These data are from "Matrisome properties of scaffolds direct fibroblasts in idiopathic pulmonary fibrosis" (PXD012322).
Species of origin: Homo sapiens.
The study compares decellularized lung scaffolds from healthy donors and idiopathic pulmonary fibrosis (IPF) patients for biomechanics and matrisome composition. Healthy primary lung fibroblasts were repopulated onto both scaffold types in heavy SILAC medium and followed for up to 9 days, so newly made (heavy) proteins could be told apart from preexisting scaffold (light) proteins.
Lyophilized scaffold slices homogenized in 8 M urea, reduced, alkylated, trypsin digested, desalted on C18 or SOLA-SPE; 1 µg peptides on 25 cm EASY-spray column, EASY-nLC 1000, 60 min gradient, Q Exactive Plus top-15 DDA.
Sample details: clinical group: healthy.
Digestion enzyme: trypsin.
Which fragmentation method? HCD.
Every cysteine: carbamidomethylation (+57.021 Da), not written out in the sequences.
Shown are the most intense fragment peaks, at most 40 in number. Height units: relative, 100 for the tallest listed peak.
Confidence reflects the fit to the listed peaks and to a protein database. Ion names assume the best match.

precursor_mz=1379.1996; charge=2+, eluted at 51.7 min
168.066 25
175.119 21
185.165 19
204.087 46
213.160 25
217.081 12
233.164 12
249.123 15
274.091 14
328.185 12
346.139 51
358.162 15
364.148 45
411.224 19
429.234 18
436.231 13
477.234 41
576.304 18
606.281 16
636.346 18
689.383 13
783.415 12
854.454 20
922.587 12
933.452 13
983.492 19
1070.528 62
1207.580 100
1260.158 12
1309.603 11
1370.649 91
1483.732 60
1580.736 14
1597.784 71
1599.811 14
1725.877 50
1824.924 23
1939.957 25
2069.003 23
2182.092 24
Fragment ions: y1 (175.119) | a2 (185.165) | b2 (213.160) | internal DT (217.081) | internal TF (249.123) | b3 (328.185) | internal DTF-H2O (346.139) | internal LED (358.162) | internal DTF (364.148) | b4-H2O (411.224) | b4 (429.234) | y3 (436.231) | internal DTFL (477.234) | b5 (576.304) | y5 (636.346) | b6 (689.383) | y6 (783.415) | y7 (854.454) | b8 (933.452) | y8 (983.492) | y9 (1070.528) | y10 (1207.580) | y11 (1370.649) | y12 (1483.732) | y13-NH3 (1580.736) | y13 (1597.784) | y14 (1725.877) | y15 (1824.924) | y16 (1939.957) | y17 (2069.003) | y18 (2182.092)
ID: LVDTFLEDVKNLYHSEAFSINFR
Confidence: 0.99
Chemical formula: C127H189N31O38
Calculated mass: 2756.3810 Da
Cleavages seen: 19 of 22
Taxon: Bos taurus
Measured neutral mass: 2756.385 Da